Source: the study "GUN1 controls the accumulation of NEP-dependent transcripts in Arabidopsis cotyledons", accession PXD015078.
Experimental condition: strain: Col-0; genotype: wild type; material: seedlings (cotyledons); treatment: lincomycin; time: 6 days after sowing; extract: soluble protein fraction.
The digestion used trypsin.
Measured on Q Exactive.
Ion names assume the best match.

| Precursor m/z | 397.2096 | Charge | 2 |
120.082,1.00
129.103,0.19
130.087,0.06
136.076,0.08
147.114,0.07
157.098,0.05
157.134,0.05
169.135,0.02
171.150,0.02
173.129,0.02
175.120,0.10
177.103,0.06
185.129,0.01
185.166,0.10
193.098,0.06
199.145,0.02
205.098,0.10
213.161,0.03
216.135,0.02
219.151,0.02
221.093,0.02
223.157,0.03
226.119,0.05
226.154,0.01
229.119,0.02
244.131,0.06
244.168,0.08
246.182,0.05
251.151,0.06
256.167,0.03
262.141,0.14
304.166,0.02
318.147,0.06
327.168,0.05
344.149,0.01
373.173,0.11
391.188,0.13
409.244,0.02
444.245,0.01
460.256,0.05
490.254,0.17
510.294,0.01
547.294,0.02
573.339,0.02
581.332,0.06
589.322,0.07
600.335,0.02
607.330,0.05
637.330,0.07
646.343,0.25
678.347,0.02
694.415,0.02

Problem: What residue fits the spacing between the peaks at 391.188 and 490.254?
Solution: A difference of 99.066 is observed; it matches valine (V), residue mass 99.068.

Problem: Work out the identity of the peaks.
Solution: 120.082 = imm. F; 129.103 = y1-H2O; 130.087 = y1-NH3; 147.114 = y1; 157.098 = GV internal; 171.150 = VV-CO internal; 177.103 = a2; 199.145 = VV internal; 205.098 = b2; 229.119 = VE internal; 244.131 = y2-H2O; 256.167 = GVV internal; 262.141 = y2; 304.166 = b3; 344.149 = VES(+27.99) internal; 373.173 = y3-H2O; 391.188 = y3; 490.254 = y4; 589.322 = y5; 646.343 = y6

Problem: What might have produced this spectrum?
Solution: FGVVES(+27.99)K
Probability: 90%

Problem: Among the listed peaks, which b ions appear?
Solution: b2 and b3.

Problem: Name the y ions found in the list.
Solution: y1, y2, y3, y4, y5 and y6.